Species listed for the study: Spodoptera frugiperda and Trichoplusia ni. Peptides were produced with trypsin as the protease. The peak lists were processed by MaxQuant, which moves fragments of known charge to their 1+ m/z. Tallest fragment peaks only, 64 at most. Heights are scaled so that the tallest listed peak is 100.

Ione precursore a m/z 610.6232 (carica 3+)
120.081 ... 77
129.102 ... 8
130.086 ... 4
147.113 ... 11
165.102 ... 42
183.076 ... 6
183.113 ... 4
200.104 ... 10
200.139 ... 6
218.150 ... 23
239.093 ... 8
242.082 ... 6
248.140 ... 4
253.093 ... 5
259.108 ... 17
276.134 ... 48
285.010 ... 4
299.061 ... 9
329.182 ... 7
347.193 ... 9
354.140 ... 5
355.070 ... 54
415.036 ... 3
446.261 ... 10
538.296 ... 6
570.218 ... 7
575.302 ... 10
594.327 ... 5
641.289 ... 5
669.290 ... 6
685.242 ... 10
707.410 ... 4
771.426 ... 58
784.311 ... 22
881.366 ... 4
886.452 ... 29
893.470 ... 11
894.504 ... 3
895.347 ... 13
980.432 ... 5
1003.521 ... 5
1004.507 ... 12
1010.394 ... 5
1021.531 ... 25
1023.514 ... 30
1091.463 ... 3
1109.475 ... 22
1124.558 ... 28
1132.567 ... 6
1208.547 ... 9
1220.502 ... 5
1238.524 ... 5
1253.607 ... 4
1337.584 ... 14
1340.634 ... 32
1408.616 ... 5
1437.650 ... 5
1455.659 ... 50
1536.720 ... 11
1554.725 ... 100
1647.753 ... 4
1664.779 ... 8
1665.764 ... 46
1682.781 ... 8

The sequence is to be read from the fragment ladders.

The precursor appears at m/z 610.6232 with charge 3+; its neutral mass is 1828.848 Da.

y ladder, read from the C-terminal end, beginning with water plus a proton (19.018):
y1 147.113: +128.095 = K
y2 218.150: +71.037 = A
y3 347.193: +129.043 = E
y4 446.261: +99.068 = V
y5 575.302: +129.041 = E
y7 771.426: +196.124 = a mass that would fit P + V
y8 886.452: +115.026 = D
y9 1023.514: +137.062 = H
y10 1124.558: +101.044 = T
y11 1253.607: +129.049 = E
y12 1340.634: +87.027 = S
y13 1455.659: +115.025 = D
y14 1554.725: +99.066 = V
y15 1682.781: +128.056 = Q
From the end of the y ladder to the whole peptide (MH+): 147.07 = F

Together the steps give FQVDSETHD<196.124>EVEAK, with each open stretch written as its mass.

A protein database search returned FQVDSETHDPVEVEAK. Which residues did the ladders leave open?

- PV: calculated 196.121, observed 196.124
Its calculated mass is 1828.848 Da, and the precursor gives 1828.848.

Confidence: very strong
Assigned peaks: {"120.081": "imm(F)", "129.102": "y(1)-H2O", "130.086": "y(1)-NH3", "147.113": "y(1)", "200.139": "y(2)-H2O", "218.150": "y(2)", "248.140": "a(2)", "253.093": "HD internal", "259.108": "b(2)-NH3", "276.134": "b(2)", "329.182": "y(3)-H2O", "347.193": "y(3)", "354.140": "THD internal", "446.261": "y(4)", "575.302": "y(5)", "771.426": "y(7)", "886.452": "y(8)", "1023.514": "y(9)", "1124.558": "y(10)", "1238.524": "b(11)-NH3", "1253.607": "y(11)", "1340.634": "y(12)", "1437.650": "y(13)-H2O", "1455.659": "y(13)", "1536.720": "y(14)-H2O", "1554.725": "y(14)", "1664.779": "y(15)-H2O", "1682.781": "y(15)"}